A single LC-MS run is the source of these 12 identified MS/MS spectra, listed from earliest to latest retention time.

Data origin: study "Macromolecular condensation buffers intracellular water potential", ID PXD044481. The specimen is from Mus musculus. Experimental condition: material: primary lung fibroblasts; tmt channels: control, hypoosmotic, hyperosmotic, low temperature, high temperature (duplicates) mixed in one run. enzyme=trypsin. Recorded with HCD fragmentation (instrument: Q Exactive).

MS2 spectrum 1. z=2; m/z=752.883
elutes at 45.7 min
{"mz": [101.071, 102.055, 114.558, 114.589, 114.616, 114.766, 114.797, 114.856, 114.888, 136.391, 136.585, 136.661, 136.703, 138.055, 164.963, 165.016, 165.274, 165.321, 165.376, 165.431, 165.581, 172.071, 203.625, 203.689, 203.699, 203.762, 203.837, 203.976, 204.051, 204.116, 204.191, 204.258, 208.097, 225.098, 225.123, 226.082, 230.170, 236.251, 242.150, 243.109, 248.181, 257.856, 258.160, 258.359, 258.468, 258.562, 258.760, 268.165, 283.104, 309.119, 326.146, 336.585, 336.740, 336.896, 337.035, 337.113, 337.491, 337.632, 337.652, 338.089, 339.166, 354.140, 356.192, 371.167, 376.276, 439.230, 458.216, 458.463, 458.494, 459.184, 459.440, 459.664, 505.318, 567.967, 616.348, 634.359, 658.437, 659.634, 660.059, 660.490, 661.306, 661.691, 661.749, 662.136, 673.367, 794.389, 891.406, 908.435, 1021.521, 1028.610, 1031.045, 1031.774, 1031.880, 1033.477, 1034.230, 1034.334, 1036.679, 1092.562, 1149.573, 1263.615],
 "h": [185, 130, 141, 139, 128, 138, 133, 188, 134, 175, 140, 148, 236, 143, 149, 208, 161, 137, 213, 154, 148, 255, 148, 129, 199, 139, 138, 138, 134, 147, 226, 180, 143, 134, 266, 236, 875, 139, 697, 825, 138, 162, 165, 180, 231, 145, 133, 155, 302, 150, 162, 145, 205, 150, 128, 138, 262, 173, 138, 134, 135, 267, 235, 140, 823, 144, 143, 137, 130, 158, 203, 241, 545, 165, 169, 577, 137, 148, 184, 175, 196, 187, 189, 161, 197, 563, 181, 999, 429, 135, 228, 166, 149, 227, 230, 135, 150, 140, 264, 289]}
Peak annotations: y1 376.276, y2 505.318, y3 634.359, y4 794.389, y5 908.435, y6 1021.521, y7 1092.562, y8 1149.573, y9 1263.615, b2 242.150, b3 356.192, y3-H2O 616.348, y5-NH3 891.406, b2-NH3 225.123, b3-NH3 339.166, int. NGA 243.109, int. QNGA 371.167, imm Q 101.071, imm E 102.055, cleaved tag 230.170
Best hit: IQNGALNC(+57.02)EEK(+229.16), probability 0.99

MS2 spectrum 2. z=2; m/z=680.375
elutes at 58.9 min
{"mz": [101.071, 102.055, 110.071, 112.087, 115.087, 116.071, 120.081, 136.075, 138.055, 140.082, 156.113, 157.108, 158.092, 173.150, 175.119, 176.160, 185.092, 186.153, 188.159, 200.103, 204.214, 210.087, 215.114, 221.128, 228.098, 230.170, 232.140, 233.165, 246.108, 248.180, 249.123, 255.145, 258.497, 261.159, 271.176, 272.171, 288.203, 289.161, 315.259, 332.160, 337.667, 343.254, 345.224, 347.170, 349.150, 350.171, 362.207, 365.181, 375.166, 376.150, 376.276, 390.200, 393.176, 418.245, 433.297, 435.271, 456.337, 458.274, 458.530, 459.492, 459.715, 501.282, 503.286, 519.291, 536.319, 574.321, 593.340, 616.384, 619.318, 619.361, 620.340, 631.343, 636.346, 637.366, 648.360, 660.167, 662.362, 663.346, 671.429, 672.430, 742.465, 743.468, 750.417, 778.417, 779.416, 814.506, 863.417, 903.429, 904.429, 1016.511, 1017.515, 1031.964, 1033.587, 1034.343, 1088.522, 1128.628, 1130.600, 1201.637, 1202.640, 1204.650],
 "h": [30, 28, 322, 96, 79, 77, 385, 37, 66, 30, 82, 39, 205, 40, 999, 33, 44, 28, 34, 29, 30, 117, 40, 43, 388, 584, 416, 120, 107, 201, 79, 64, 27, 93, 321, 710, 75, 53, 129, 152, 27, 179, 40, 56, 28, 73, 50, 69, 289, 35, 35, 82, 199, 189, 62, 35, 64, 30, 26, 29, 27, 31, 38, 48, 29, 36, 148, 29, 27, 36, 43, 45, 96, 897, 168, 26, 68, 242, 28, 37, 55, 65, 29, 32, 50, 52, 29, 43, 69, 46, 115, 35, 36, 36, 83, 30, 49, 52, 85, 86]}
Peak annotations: y1 175.119, y2 232.140, y3 347.170, y10 903.429, y11 1016.511, b1 343.254, b2 456.337, b5 671.429, b6 742.465, y1-H2O 157.108, y1-NH3 158.092, y2-NH3 215.114, y9-NH3++ 393.176, a1 315.259, int. GAA 200.103, imm Q 101.071, imm R-NH3 112.087, cleaved tag 230.170, b5 iso1 672.430, b6 iso1 743.468, y10 iso1 904.429, y11 iso1 1017.515
Best hit: (+229.16)-IITGGAAAQDGR at M+1, probability 0.85

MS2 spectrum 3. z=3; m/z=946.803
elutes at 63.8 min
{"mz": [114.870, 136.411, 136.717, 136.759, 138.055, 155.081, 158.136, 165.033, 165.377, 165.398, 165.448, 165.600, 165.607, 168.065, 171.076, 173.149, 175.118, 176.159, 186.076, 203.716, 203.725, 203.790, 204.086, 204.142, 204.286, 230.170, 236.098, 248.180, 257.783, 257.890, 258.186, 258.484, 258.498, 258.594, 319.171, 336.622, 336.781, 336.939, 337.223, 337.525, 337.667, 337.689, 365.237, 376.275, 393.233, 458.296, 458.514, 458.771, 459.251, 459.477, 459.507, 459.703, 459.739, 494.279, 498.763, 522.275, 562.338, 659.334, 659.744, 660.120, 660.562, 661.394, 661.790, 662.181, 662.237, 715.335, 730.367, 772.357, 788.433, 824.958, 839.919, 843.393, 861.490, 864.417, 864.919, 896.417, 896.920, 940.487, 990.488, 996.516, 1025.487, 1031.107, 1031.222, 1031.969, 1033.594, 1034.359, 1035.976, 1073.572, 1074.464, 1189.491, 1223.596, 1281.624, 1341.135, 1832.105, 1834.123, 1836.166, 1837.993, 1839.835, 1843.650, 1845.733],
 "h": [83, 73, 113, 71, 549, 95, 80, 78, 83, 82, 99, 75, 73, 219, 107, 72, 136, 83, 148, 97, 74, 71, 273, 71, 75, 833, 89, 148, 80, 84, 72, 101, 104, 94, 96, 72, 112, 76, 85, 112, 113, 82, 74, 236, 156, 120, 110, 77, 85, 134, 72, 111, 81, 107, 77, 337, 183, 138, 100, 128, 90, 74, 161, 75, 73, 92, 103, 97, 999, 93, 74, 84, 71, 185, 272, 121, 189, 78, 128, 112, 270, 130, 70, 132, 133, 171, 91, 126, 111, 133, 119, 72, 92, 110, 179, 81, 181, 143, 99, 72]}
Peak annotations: y1 376.275, y3 562.338, y5 788.433, y7 990.488, y11++ 824.958, b1 393.233, b2 522.275, b3 659.334, b4 730.367, b7 1074.464, b8 1189.491, b14++ 1025.487, a1 365.237, a2 494.279, cleaved tag 230.170
Best hit: (+229.16)-YEHANDDDTSLK(+229.16)SDPEGEK(+229.16) at M+1, probability 0.99

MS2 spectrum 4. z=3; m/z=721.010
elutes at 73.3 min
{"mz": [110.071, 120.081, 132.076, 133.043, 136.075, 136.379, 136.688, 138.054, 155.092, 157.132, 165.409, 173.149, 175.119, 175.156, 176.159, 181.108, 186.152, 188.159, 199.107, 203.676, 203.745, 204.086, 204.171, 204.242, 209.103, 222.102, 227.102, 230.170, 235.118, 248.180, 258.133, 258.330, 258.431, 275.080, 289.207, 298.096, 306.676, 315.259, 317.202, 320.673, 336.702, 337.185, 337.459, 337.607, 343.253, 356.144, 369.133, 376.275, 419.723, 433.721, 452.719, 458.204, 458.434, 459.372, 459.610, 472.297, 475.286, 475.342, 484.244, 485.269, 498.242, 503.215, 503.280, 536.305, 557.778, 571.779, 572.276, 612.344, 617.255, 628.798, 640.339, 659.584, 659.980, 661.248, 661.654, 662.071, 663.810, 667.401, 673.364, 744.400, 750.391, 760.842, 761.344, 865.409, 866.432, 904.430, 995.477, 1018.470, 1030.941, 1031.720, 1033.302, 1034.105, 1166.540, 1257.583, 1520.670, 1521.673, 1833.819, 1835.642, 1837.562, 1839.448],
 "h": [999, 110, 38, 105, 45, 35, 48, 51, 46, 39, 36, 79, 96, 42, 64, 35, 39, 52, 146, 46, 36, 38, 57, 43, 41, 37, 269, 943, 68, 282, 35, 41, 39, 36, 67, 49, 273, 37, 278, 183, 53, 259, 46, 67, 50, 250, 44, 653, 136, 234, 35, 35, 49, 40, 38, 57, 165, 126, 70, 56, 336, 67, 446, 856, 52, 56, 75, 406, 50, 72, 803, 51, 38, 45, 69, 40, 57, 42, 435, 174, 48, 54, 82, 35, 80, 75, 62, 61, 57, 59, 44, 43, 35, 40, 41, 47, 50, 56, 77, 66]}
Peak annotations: y1 376.275, y2 536.305, y3 673.364, y3++ 337.185, y4 744.400, y5 904.430, y5++ 452.719, y6 1018.470, y10 1520.670, y10++ 760.842, b1 317.202, b2 503.280, b3 640.339, b3++ 320.673, b5 866.432, b5++ 433.721, b6 995.477, b6++ 498.242, b7++ 571.779, b8++ 628.798, b2-H2O 485.269, a1 289.207, a2 475.286, a3 612.344, int. AH-CO 181.108, int. PE-CO 199.107, int. AH 209.103, int. PE 227.102, int. HP 235.118, int. NC(+57.02) 275.080, int. HC(+57.02) 298.096, int. PEE 356.144, int. C(+57.02)AH 369.133, int. PEEF 503.215, int. PEEFN 617.255, imm H 110.071, imm F 120.081, imm C(cam) 133.043, cleaved tag 230.170, b7++ iso1 572.276, y10++ iso1 761.344, y10 iso1 1521.673
Best hit: (+229.16)-SWHPEEFNC(+57.02)AHC(+57.02)K(+229.16) at M+1, probability 0.99

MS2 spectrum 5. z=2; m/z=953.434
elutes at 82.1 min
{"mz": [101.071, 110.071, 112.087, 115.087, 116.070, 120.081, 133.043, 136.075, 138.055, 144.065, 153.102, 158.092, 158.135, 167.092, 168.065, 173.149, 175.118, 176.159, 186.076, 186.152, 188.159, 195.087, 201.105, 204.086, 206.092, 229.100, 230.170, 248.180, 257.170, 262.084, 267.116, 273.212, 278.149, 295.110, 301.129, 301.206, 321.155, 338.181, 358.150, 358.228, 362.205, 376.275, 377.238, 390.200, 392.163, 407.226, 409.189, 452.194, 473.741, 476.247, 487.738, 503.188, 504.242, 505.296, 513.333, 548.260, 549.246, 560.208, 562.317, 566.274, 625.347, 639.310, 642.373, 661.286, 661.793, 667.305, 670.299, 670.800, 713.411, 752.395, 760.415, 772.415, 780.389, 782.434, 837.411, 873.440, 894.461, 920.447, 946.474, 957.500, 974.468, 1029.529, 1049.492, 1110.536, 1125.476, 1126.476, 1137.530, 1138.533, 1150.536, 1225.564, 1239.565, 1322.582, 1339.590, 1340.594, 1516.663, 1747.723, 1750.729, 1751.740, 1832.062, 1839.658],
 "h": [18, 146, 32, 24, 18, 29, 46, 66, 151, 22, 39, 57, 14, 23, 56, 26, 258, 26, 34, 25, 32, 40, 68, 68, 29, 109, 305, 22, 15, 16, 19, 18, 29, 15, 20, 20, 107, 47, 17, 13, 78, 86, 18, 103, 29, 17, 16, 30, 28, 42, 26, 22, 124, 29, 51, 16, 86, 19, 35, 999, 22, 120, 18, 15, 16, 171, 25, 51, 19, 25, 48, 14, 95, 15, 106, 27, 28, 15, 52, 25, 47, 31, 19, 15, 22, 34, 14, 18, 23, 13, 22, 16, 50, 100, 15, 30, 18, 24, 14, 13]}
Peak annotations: y1 175.118, y2 338.181, y4 566.274, y9 1125.476, b1 390.200, b2 504.242, b3 667.305, b4 780.389, b5 837.411, b6 974.468, b6++ 487.738, b7 1137.530, b9 1339.590, b9++ 670.299, y1-NH3 158.092, y2-NH3 321.155, y3-NH3 452.194, y4-H2O 548.260, y4-NH3 549.246, a1 362.205, a2 476.247, a3 639.310, a4 752.395, a6 946.474, int. GH-CO 167.092, int. GH 195.087, int. PM-CO 201.105, int. PM 229.100, int. MY-CO 267.116, int. MY 295.110, int. HY 301.129, int. GHY 358.150, int. PMY 392.163, int. HYSD 503.188, imm H 110.071, imm R-NH3 112.087, imm C(cam) 133.043, imm Y 136.075, cleaved tag 230.170, b9++ iso1 670.800, y9 iso1 1126.476, b7 iso1 1138.533, b9 iso1 1340.594
Best hit: (+229.16)-C(+57.02)NYLGHYSDPMYR at M+1, probability 0.99

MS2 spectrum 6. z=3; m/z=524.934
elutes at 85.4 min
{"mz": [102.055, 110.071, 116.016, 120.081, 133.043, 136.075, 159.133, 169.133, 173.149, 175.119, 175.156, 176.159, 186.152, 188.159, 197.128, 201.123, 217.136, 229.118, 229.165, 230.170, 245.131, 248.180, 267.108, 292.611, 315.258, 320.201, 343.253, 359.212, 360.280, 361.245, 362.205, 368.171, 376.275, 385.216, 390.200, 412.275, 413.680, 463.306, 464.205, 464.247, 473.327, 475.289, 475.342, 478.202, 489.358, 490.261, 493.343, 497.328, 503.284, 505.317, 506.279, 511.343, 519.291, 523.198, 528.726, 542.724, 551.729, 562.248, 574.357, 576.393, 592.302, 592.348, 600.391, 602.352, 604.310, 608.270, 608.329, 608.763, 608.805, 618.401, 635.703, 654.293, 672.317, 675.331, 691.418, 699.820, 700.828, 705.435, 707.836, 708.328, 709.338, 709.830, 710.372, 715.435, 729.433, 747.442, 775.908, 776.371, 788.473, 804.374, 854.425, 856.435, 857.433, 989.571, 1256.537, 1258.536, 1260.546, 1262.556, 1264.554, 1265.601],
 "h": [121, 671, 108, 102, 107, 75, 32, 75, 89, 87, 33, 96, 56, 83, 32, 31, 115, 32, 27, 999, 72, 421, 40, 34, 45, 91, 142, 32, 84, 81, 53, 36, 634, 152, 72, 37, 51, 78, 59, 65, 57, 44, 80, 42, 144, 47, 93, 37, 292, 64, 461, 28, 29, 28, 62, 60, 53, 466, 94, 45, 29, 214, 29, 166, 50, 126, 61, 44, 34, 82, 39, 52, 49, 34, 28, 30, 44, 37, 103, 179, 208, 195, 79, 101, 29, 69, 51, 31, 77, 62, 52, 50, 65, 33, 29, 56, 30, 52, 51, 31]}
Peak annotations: y1 376.275, y2 489.358, y3 618.401, y4++ 385.216, y6++ 506.279, y8++ 592.302, b1 390.200, b3 562.248, b4 675.331, b5 804.374, y3-H2O 600.391, a1 362.205, int. LEE(+21.98)E 523.198, imm E 102.055, imm C(cam) 133.043, cleaved tag 230.170
Best hit: (+229.16)-C(+57.02)GDLEEELK(+229.16), carrying a sodium ion in place of a proton (+21.982 Da) at an undetermined site, probability 0.90

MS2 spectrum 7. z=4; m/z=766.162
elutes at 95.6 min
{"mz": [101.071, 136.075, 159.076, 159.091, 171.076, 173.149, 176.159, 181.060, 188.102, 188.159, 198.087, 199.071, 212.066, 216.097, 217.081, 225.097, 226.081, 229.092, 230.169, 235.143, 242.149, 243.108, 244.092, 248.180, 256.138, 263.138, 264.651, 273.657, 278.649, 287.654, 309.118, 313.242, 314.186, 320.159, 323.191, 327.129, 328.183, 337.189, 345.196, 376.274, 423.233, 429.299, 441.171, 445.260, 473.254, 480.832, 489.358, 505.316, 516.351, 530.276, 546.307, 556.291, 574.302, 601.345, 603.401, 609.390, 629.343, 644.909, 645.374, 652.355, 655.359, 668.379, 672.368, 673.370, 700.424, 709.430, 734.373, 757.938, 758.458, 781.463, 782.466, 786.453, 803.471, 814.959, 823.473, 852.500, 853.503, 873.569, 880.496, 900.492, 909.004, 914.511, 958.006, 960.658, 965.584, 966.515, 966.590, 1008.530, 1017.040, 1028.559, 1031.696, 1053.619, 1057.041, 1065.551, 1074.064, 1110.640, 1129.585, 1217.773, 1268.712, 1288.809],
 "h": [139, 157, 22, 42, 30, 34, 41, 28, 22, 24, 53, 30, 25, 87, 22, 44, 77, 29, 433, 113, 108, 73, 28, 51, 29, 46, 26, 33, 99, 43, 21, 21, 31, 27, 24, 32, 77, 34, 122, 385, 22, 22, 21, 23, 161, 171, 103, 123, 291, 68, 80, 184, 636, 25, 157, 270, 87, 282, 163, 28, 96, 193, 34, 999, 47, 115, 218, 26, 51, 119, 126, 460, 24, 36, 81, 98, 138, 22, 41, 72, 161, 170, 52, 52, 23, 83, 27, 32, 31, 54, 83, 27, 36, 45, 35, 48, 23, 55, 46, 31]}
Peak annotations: y1 376.274, y2 489.358, y3 603.401, y4 960.658, y4++ 480.832, y5 1031.696, y5++ 516.351, y6 1217.773, y6++ 609.390, y7 1288.809, y7++ 644.909, y8++ 709.430, y10++ 823.473, y11++ 880.496, y12++ 909.004, y13++ 966.515, y14++ 1017.040, y15++ 1074.064, b1 345.196, b2 473.254, b3 574.302, b4 673.370, b5 786.453, b6 914.511, b7 1028.559, y8-H2O++ 700.424, y9-NH3++ 757.938, y10-NH3++ 814.959, y12-NH3++ 900.492, y13-NH3++ 958.006, y14-NH3++ 1008.530, y15-NH3++ 1065.551, b3-H2O 556.291, b4-H2O 655.359, a2 445.260, a3 546.307, a4 645.374, a5 758.458, int. NT-CO 188.102, int. NT-H2O 198.087, int. TD-H2O 199.071, int. NT 216.097, int. TD 217.081, int. NE-H2O 226.081, int. NN 229.092, int. IQ 242.149, int. QN 243.108, int. NE 244.092, int. AK(+229.16) 429.299, imm Q 101.071, imm W 159.091, cleaved tag 230.169
Best hit: (+229.16)-DQTVIQNTDGNNNEAWAK(+229.16)NLK(+229.16) at M+1, probability 0.99

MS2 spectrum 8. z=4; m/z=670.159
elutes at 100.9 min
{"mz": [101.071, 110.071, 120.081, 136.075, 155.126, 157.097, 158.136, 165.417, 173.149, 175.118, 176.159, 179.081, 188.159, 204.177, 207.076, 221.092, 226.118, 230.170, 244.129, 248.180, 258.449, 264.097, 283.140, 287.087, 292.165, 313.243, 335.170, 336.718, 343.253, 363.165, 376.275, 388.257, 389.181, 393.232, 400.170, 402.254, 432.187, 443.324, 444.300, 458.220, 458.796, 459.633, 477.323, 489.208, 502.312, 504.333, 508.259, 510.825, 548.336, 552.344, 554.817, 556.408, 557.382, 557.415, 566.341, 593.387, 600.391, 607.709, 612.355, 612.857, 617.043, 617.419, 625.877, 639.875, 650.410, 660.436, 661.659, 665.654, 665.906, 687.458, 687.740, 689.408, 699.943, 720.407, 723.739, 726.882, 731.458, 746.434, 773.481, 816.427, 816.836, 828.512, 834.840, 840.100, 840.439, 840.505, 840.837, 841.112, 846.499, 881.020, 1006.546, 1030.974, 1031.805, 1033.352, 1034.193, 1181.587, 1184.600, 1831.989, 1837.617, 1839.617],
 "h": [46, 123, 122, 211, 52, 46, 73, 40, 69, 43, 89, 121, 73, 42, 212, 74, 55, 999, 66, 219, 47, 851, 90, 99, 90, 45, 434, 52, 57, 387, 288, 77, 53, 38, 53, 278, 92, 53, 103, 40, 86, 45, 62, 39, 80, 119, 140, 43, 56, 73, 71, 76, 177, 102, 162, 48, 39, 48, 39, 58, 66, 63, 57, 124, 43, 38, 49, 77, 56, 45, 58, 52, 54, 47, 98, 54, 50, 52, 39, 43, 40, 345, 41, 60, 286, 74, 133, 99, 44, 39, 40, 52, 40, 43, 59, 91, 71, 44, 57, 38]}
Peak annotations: y1 376.275, y2 504.333, y3 617.419, y4 731.458, y5 828.512, y6++ 593.387, y7++ 650.410, y8++ 699.943, y9++ 773.481, y11++ 881.020, b3++ 402.254, b4++ 458.796, b5++ 502.312, b6++ 566.341, b7++ 639.875, b8++ 689.408, b9++ 746.434, b10+++ 617.043, y3-NH3 600.391, p-NH3++++ 665.654, int. SQF 363.165, int. EISQ 458.220, imm Q 101.071, imm F 120.081, cleaved tag 230.170, p-NH3++++ iso1 665.906
Best hit: (+229.16)-SK(+229.16)EISQFVNK(+229.16)PNLQK(+229.16) at M+1, probability 0.99

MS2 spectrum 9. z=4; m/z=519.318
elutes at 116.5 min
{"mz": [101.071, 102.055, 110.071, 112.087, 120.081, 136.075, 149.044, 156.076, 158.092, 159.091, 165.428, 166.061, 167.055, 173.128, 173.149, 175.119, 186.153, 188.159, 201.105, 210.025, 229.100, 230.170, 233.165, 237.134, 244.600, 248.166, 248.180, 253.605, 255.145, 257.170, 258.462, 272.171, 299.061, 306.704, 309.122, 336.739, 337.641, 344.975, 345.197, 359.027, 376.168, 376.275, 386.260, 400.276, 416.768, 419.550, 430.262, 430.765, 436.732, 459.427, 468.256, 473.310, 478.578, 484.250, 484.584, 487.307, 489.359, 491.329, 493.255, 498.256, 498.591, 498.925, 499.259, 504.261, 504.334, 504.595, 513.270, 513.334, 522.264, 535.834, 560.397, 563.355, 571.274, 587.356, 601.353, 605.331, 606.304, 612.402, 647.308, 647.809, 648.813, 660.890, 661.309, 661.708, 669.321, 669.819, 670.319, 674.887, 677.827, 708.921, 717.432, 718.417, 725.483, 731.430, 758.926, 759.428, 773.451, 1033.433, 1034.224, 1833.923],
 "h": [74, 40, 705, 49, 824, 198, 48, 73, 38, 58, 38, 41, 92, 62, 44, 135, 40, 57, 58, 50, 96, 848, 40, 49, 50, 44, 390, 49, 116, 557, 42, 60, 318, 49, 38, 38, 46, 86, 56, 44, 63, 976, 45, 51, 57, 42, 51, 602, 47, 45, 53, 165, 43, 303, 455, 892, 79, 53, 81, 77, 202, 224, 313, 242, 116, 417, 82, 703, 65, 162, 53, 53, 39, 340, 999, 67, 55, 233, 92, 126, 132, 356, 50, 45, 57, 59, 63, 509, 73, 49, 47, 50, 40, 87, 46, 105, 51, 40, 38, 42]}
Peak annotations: y1 376.275, y2 513.334, y2++ 257.170, y3 612.402, y3++ 306.704, y4 725.483, b1 345.197, b4++ 430.765, b5++ 487.307, b6++ 535.834, b7++ 601.353, b8++ 674.887, b9++ 731.430, int. PM-CO 201.105, int. PM 229.100, int. VH 237.134, int. PMF 376.168, imm H 110.071, imm F 120.081, cleaved tag 230.170
Best hit: (+229.16)-DGTK(+229.16)IPMFIVHK(+229.16) at M+1, probability 0.99

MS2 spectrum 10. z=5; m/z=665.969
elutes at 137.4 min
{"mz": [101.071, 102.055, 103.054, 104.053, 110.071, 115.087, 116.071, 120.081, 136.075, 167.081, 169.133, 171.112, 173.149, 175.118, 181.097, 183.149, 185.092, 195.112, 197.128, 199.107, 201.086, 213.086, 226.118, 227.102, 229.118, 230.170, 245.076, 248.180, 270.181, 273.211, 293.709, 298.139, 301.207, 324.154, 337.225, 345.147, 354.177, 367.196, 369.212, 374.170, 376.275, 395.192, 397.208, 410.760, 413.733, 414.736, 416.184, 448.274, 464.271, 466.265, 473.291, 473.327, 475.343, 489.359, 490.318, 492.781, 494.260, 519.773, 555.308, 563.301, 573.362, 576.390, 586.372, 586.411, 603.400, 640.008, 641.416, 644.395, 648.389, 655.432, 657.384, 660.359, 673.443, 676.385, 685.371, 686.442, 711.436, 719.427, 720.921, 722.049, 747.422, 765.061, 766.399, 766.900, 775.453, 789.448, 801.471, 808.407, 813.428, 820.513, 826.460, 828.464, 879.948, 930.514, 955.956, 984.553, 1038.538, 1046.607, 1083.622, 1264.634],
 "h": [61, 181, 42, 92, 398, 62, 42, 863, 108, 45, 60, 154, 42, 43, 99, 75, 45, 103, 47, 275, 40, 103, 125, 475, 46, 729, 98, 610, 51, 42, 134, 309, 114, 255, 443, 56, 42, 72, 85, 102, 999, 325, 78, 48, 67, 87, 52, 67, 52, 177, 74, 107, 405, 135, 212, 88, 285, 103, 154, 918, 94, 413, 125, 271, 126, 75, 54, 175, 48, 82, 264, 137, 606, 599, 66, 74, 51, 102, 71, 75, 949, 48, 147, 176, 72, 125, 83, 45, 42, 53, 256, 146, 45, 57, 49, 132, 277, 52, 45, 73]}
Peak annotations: y1 376.275, y2 475.343, y3 576.390, y4 673.443, y4++ 337.225, y5 820.513, y5++ 410.760, y7 1046.607, b1 301.207, b2 448.274, b3 563.301, b4 676.385, b5 747.422, y4-H2O 655.432, b6-H2O 826.460, a1 273.211, a4 648.389, a5 719.427, int. PEA 298.139, int. PPE 324.154, int. PQQ 354.177, int. PEF 374.170, int. APPE 395.192, int. DLAP 397.208, int. PPEAV 494.260, int. K(+229.16)DPD 685.371, int. PQQK(+229.16) 711.436, imm Q 101.071, imm E 102.055, imm F 120.081, cleaved tag 230.170
Best hit: (+229.16)-AFDLAPPEAVPQQK(+229.16)DPDPEFPTVK(+229.16) at M+2, probability 0.90

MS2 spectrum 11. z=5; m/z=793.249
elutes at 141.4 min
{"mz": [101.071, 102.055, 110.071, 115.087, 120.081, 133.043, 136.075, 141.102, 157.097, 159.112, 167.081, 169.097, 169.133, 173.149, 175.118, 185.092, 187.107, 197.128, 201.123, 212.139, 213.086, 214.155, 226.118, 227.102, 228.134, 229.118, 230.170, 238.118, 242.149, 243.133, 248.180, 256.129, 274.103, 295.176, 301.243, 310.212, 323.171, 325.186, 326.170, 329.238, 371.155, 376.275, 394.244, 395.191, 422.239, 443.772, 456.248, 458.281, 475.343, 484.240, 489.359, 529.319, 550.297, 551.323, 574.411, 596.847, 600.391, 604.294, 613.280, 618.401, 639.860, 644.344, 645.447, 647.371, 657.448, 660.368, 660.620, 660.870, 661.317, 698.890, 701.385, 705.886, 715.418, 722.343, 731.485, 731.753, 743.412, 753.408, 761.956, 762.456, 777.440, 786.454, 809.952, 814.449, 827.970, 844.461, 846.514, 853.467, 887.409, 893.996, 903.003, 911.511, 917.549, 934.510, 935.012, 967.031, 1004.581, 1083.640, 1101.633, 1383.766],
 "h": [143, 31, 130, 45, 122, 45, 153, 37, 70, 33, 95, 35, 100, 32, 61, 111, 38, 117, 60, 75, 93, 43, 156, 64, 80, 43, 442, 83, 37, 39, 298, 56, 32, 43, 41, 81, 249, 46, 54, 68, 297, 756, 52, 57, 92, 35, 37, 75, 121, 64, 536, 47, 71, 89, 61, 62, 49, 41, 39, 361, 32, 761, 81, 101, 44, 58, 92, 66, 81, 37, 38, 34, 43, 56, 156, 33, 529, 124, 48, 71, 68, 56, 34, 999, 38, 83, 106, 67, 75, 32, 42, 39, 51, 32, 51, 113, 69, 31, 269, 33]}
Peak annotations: y1 376.275, y2 489.359, y3 618.401, y4 731.485, y5 846.514, y6 917.549, y7 1004.581, y8 1101.633, y8++ 551.323, b1 329.238, b2 458.281, b3 529.319, b4 644.344, b5 743.412, b6 814.449, y3-H2O 600.391, a1 301.243, a5 715.418, a6 786.454, int. AP-CO 141.102, int. PS-CO 157.097, int. SV-CO 159.112, int. PS-H2O 167.081, int. AP 169.097, int. PS 185.092, int. SV 187.107, int. LS 201.123, int. PD 213.086, int. QL-CO 214.155, int. PQ 226.118, int. QV 228.134, int. DL 229.118, int. PSA-H2O 238.118, int. QL 242.149, int. LE 243.133, int. PSA 256.129, int. SAD 274.103, int. PPQ 323.171, int. PQV 325.186, int. PDL 326.170, int. PSAD 371.155, int. PPQV 422.239, int. PSADL 484.240, int. PPQVQ 550.297, int. PSADLE 613.280, imm Q 101.071, imm E 102.055, cleaved tag 230.170
Best hit: (+229.16)-VEADVAPPQVQGDLK(+229.16)TPDLSVQLPSADLELK(+229.16) at M+2, probability 0.95

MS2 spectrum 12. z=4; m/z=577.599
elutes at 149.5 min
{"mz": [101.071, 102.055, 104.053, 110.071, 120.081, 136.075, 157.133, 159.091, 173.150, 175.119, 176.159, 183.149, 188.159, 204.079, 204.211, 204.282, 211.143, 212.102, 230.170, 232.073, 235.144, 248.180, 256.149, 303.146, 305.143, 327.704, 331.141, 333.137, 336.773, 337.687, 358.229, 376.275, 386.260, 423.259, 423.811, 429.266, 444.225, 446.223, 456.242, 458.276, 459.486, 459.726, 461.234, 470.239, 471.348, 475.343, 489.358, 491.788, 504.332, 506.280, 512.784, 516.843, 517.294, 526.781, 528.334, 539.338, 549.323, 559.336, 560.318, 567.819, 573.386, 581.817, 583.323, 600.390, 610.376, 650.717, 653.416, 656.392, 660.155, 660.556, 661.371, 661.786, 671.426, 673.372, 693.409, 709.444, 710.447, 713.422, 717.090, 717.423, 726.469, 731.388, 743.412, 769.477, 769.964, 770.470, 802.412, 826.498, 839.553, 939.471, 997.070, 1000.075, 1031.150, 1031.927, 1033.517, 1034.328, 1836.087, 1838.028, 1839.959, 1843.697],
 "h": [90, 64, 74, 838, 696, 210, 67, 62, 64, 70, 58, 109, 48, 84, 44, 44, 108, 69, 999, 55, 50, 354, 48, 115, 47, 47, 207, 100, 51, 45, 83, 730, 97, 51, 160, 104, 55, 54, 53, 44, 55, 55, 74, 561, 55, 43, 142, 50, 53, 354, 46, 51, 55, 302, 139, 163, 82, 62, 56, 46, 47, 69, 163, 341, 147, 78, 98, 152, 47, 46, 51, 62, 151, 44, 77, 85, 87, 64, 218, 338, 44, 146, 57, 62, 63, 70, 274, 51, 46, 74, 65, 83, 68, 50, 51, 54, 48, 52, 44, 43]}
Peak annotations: y1 376.275, y2 489.358, y3++ 423.811, y5++ 516.843, y6++ 573.386, y8++ 713.422, y9++ 769.964, y10++ 826.498, b1 358.229, b2 429.266, b3 528.334, b4 656.392, b5 769.477, y2-H2O 471.348, imm Q 101.071, imm E 102.055, cleaved tag 230.170, y9++ iso1 770.470
Best hit: (+229.16)-QAVQILEELADK(+229.16)LK(+229.16) with a sodium ion in place of a proton (+21.982 Da); the site is not settled, probability 0.90